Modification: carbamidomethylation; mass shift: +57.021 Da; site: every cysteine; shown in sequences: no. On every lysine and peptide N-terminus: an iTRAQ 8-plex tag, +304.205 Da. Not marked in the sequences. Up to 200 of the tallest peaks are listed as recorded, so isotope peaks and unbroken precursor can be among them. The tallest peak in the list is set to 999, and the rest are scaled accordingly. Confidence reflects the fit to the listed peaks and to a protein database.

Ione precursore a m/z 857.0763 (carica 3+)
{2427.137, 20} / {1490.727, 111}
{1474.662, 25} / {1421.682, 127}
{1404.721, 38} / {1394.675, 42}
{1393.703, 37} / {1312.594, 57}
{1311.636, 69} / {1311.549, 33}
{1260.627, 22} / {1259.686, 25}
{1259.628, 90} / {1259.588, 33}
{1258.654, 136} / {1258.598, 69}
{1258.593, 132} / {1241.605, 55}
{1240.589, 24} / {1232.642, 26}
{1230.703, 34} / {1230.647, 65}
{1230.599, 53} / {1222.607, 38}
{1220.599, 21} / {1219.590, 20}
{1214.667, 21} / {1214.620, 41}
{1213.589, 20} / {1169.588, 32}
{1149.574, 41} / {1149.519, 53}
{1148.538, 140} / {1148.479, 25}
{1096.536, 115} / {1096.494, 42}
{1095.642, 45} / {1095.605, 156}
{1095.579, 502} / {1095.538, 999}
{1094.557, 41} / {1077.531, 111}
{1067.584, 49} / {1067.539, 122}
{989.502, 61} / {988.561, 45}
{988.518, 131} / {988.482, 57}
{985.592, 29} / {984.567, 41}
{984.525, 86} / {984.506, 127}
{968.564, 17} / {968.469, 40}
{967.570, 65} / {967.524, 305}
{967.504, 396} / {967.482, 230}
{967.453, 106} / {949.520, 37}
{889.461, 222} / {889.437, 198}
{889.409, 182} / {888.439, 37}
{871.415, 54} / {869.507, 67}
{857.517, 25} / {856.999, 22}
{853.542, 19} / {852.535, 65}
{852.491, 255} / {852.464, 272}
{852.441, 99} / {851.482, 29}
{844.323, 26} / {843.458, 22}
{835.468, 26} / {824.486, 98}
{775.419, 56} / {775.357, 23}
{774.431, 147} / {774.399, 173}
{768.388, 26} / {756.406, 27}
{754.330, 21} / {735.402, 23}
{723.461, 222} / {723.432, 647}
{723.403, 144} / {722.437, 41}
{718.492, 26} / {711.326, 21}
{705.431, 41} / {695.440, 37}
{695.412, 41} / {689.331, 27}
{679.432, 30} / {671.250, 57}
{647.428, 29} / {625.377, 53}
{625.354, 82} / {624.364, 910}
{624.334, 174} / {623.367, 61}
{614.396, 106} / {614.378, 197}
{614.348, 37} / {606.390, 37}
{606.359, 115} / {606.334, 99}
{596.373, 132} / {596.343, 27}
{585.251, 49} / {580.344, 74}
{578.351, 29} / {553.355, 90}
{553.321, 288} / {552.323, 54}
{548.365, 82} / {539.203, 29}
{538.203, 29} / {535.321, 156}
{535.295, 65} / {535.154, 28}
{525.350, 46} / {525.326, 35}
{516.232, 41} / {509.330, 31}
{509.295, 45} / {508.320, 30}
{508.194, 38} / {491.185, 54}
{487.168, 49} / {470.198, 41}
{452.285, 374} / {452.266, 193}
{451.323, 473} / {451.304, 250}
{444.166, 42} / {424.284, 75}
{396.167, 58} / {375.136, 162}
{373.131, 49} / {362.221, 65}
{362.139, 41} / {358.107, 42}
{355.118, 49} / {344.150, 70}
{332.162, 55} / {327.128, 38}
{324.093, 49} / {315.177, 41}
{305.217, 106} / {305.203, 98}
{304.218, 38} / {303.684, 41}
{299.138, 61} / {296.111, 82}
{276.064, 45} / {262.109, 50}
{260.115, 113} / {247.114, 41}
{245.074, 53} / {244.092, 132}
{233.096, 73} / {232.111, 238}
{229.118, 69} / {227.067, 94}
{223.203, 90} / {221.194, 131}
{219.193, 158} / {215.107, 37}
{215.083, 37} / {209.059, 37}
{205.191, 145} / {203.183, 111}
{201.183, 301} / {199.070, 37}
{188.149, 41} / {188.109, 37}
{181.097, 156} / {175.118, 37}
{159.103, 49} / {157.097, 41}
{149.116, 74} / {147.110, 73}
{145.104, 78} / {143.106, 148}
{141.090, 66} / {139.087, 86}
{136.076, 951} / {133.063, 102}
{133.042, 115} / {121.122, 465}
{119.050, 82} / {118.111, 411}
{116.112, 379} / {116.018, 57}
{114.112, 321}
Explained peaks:
mz,ion
114.112,reporter
116.112,reporter
118.111,reporter
121.122,reporter
133.042,imm C(cam)
136.076,imm Y
227.067,int. ED-H2O
229.118,int. VE
244.092,int. DQ
245.074,int. ED
276.064,int. DC
424.284,a1
451.323,y1
452.285,b1
525.326,a2
535.321,b2-H2O
553.321,b2
596.373,a3
606.359,b3-H2O
614.378,y2
624.364,b3
695.440,a4
705.431,b4-H2O
723.432,b4
774.399,y3
852.464,b5
871.415,y4-H2O
889.437,y4
967.504,b6
988.518,y5
1077.531,b7-H2O
1095.579,b7
1148.538,y6
1240.589,b8-H2O
1241.605,b8-NH3
1258.598,b8
1421.682,b9
1474.662,y8
Candidate peptides:
* FTAVEDQYYCVDCYK | very strong
Molecular formula: C101[13C]14H169N25[15N]2O35S2 | Calculated mass: 2568.2126 Da | Mass error: -2.2 ppm | Matched intensity: 42% | Bonds covered: 14 of 14 | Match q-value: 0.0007 | Species: Felis catus | Neutral mass: 2568.207 Da | Residues whose order the peaks leave open: none

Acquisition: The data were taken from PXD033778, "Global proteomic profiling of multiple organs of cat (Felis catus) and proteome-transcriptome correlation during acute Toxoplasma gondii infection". The sample derives from Felis catus. The sample: time: 7 days post-infection. Protein digestion was performed with trypsin. Mass spectrometer: TripleTOF 5600.